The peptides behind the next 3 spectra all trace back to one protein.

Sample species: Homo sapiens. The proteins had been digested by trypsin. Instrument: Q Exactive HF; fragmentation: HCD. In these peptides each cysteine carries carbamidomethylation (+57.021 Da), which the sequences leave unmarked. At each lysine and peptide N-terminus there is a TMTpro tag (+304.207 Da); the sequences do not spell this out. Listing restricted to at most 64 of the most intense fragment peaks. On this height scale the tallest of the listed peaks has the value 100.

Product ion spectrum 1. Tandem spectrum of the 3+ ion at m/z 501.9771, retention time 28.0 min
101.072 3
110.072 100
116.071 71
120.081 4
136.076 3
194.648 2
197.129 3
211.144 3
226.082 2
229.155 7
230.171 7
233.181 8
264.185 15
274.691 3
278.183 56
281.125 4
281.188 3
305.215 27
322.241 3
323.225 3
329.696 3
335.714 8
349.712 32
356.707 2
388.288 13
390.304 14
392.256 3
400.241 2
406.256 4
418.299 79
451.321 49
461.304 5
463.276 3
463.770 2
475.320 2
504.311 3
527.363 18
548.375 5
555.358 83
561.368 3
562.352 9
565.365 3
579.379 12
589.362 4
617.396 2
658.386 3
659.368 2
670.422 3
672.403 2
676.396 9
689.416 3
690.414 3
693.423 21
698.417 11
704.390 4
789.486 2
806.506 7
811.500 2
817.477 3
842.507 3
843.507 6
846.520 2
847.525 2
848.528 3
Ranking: {"LHE(+14.02)LNQK": "90%"}
Peak identities: 451.321 -> y1, 579.379 -> y2, 693.423 -> y3, 806.506 -> y4, 418.299 -> b1, 555.358 -> b2, 278.183 -> b2++, 698.417 -> b3, 349.712 -> b3++, 811.500 -> b4, 406.256 -> b4++, 463.276 -> b5++, 561.368 -> y2-H2O, 562.352 -> y2-NH3, 676.396 -> y3-NH3, 789.486 -> y4-NH3, 390.304 -> a1, 527.363 -> a2, 670.422 -> a3, 281.125 -> internal HE(+14.02), 101.072 -> immonium Q, 110.072 -> immonium H, 305.215 -> cleaved tag

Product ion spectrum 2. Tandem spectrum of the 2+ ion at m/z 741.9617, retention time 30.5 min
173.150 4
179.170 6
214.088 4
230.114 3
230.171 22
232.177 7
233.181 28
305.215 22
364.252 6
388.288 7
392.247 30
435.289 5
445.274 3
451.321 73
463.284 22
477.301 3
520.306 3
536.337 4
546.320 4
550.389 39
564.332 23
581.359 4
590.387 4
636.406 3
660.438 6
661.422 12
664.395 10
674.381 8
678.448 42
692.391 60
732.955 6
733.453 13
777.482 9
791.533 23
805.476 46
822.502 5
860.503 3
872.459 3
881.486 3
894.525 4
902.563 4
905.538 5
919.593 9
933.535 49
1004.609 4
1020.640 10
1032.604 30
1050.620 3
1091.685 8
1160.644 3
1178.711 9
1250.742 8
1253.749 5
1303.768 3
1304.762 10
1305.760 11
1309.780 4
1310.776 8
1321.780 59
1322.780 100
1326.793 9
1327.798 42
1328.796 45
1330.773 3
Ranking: {"SATQIQVK": "99%"}
Peak identities: 451.321 -> y1, 550.389 -> y2, 678.448 -> y3, 791.533 -> y4, 919.593 -> y5, 1020.640 -> y6, 1091.685 -> y7, 392.247 -> b1, 463.284 -> b2, 564.332 -> b3, 692.391 -> b4, 805.476 -> b5, 933.535 -> b6, 1032.604 -> b7, 660.438 -> y3-H2O, 661.422 -> y3-NH3, 902.563 -> y5-NH3, 445.274 -> b2-H2O, 546.320 -> b3-H2O, 674.381 -> b4-H2O, 364.252 -> a1, 435.289 -> a2, 536.337 -> a3, 664.395 -> a4, 777.482 -> a5, 905.538 -> a6, 1004.609 -> a7, 732.955 -> precursor-H2O++, 733.453 -> precursor-NH3++, 230.114 -> internal TQ, 305.215 -> cleaved tag

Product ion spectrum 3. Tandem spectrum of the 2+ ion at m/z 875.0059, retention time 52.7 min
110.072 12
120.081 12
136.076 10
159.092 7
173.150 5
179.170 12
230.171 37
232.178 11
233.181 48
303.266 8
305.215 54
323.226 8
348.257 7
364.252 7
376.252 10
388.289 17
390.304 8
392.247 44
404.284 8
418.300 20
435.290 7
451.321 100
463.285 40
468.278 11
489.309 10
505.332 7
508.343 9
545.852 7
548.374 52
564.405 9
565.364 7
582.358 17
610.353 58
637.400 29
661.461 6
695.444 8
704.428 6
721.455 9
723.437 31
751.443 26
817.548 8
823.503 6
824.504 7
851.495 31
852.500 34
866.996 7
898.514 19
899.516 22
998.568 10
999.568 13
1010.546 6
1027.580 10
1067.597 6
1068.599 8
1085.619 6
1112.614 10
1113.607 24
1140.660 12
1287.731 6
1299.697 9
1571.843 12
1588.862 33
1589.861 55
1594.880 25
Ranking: {"SAFLQFNWK": "99%"}
Peak identities: 451.321 -> y1, 637.400 -> y2, 751.443 -> y3, 898.514 -> y4, 392.247 -> b1, 463.285 -> b2, 610.353 -> b3, 723.437 -> b4, 851.495 -> b5, 998.568 -> b6, 1112.614 -> b7, 364.252 -> a1, 435.290 -> a2, 582.358 -> a3, 695.444 -> a4, 823.503 -> a5, 120.081 -> immonium F, 159.092 -> immonium W, 305.215 -> cleaved tag, 899.516 -> y4 13C

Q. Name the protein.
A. Spectrin alpha chain, non-erythrocytic 1 (SPTAN1, Q13813).